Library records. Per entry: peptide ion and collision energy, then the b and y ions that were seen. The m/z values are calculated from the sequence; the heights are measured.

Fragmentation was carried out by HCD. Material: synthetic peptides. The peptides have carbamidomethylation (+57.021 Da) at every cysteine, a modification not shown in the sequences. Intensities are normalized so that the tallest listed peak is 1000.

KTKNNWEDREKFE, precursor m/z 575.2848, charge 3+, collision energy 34
(148.060 1000) y1
(230.150 236) b2
(295.129 349) y2
(354.687 87) y5²⁺
(358.245 25) b3
(386.709 14) b6²⁺
(412.201 126) y6²⁺
(423.224 52) y3
(451.230 11) b7²⁺
(476.722 15) y7²⁺
(552.266 39) y4
(569.762 34) y8²⁺
(586.331 33) b5
(586.794 27) b9²⁺
(626.783 37) y9²⁺
(651.315 167) b10²⁺
(683.805 125) y10²⁺
(708.367 97) y5
(715.363 220) b11²⁺
(747.852 251) y11²⁺
(788.897 64) b12²⁺
(798.376 312) y12²⁺
(823.394 133) y6
(901.453 18) b7
(952.437 139) y7
(1016.480 13) b8
(1138.516 53) y8
(1252.559 41) y9
(1301.623 20) b10
(1366.602 36) y10

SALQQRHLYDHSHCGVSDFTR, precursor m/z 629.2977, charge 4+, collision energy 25
(159.076 97) b2
(175.119 90) y1
(411.222 129) b7²⁺
(423.235 67) y3
(467.764 112) b8²⁺
(471.211 101) y8²⁺
(525.259 77) b13³⁺
(538.262 79) y4
(539.740 89) y9²⁺
(565.251 85) y14³⁺
(578.602 271) b14³⁺
(597.609 210) b15³⁺
(606.810 233) b10²⁺
(625.294 1000) y5
(630.632 215) b16³⁺
(651.786 171) y11²⁺
(697.985 80) b18³⁺
(705.657 158) y17³⁺
(718.855 80) b12²⁺
(748.344 214) y18³⁺
(781.384 262) y7
(786.038 193) y19³⁺
(787.385 154) b13²⁺
(790.831 213) y13²⁺
(941.415 192) y8

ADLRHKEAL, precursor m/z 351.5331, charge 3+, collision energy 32
(132.102 1000) y1
(187.071 229) b2
(203.139 376) y2
(297.161 52) b5²⁺
(361.209 373) b6²⁺
(377.222 284) y6²⁺
(425.730 978) b7²⁺
(433.764 404) y7²⁺
(456.257 355) b4
(460.277 253) y4
(461.249 133) b8²⁺
(491.277 534) y8²⁺
(593.315 213) b5
(597.336 77) y5
(721.410 64) b6
(753.437 180) y6
(850.453 78) b7

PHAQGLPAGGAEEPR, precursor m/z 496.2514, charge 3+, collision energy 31
(175.119 37) y1
(235.119 139) b2
(246.122 19) b5²⁺
(265.632 9) y4²⁺
(272.172 369) y2
(301.151 40) y5²⁺
(302.664 96) b6²⁺
(306.156 41) b3
(329.661 15) y6²⁺
(351.190 149) b7²⁺
(358.172 9) y7²⁺
(386.709 37) b8²⁺
(401.214 142) y3
(415.219 29) b9²⁺
(434.215 71) b4
(442.217 768) y9²⁺
(443.730 47) b10²⁺
(491.236 379) b5
(530.257 276) y4
(543.770 11) b12²⁺
(601.294 129) y5
(604.320 1000) b6
(658.315 243) y6
(715.337 811) y7
(772.410 58) b8
(786.374 456) y8
(829.432 36) b9
(883.427 253) y9
(886.453 54) b10

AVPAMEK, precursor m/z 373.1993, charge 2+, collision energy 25
(147.113 59) y1
(171.113 184) b2
(276.155 46) y2
(288.147 1000) y5²⁺
(407.196 103) y3
(478.233 129) y4
(575.286 835) y5